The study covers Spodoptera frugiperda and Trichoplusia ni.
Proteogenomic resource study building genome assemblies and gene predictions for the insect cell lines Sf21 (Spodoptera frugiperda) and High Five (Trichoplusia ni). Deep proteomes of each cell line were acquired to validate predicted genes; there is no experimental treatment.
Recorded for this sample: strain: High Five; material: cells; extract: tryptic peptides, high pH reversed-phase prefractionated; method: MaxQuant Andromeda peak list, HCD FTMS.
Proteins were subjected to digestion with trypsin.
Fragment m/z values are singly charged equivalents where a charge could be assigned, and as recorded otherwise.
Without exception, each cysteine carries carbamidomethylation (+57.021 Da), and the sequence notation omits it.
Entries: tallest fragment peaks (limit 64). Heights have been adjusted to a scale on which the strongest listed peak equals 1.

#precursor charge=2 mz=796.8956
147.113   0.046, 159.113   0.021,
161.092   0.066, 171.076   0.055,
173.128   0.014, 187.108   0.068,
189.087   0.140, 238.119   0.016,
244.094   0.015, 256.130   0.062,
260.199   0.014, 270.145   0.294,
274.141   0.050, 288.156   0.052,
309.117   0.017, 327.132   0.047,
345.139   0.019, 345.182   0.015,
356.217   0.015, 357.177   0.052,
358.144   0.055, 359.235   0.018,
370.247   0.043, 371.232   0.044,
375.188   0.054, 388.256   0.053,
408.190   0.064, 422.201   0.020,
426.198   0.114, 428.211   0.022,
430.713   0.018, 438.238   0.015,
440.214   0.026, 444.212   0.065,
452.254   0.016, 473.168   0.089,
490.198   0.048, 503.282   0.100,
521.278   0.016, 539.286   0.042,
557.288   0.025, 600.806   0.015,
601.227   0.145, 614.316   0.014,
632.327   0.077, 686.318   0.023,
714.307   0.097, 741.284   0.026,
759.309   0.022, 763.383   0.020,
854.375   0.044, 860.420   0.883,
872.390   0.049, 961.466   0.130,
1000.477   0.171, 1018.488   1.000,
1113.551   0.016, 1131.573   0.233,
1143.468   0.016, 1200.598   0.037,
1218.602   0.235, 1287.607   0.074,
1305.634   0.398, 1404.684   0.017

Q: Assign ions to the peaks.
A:
- y1 +K, 147.11
- y2 +I, 260.20
- y3 +Q, 388.26
- y4 +D, 503.28
- y7 +PME, 860.42
- y7^2, 430.71
- y9 +GT, 1018.49
- y10 +I, 1131.57
- y11 +S, 1218.60
- y12 +S, 1305.63
- b2 +TS, 189.09
- b3 +V, 288.16
- b4 +S, 375.19
- b7 +SIG, 632.33
- b10 +TPM, 961.47
- y3-H2O, 370.25
- y3-NH3, 371.23
- y7-NH3^2, 422.20
- y9-H2O, 1000.48
- y11-H2O, 1200.60
- y11-H2O^2, 600.81
- b2-H2O, 171.08
- b3-H2O, 270.15
- b4-H2O, 357.18
- b5-H2O, 444.21
- b6-H2O, 557.29
- b7-H2O, 614.32
- a2, 161.09
- internal SV-CO, 159.11
- internal SV, 187.11
- internal GTP-H2O, 238.12
- internal DQ, 244.09
- internal GTP, 256.13
- internal SVS, 274.14
- internal PME, 358.14
- internal PMED, 473.17
- internal PMEDQ, 601.23

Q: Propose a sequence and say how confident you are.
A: TSVSSIGTPMEDQIK (0.99)

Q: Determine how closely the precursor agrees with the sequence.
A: By calculation the m/z is 796.8954, which means an error of +0.2 ppm.